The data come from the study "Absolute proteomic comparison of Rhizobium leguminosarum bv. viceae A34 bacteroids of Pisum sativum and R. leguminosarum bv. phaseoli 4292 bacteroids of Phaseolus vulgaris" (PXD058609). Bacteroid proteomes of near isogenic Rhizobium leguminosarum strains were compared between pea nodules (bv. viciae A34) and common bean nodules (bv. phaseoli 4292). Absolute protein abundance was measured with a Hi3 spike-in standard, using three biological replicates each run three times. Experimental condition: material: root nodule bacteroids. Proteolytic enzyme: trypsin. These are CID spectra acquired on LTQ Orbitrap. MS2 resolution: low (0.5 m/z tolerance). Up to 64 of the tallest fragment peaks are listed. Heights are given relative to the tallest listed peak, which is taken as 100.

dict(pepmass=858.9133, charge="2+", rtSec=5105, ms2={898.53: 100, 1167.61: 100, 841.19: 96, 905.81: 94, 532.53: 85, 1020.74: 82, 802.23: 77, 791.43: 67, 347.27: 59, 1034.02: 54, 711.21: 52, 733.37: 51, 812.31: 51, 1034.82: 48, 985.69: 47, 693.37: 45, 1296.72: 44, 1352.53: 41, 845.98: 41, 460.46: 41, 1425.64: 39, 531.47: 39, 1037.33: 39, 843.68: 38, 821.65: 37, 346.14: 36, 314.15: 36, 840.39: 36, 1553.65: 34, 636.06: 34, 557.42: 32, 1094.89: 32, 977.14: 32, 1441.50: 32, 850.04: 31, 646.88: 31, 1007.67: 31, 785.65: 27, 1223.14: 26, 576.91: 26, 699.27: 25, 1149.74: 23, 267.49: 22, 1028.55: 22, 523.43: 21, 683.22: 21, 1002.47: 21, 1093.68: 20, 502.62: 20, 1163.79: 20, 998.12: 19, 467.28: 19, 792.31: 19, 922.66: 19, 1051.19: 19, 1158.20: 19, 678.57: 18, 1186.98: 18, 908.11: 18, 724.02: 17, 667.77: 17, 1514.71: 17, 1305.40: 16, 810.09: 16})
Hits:
1) FSGEEFDNFIALAEK: 99%
PTMs: none | Bond coverage: 10 of 14 | Organism: Phaseolus vulgaris | Observed mass: 1715.812 Da
Fragment ions: 1167.61 -> y10; 905.81 -> y8; 1020.74 -> y9; 791.43 -> y7; 347.27 -> y3; 812.31 -> b7; 1296.72 -> y11; 460.46 -> y4; 1425.64 -> y12; 531.47 -> y5; 850.04 -> parent-H2O++; 785.65 -> y14++; 1149.74 -> y10-H2O; 1002.47 -> y9-H2O; 792.31 -> y7 isotope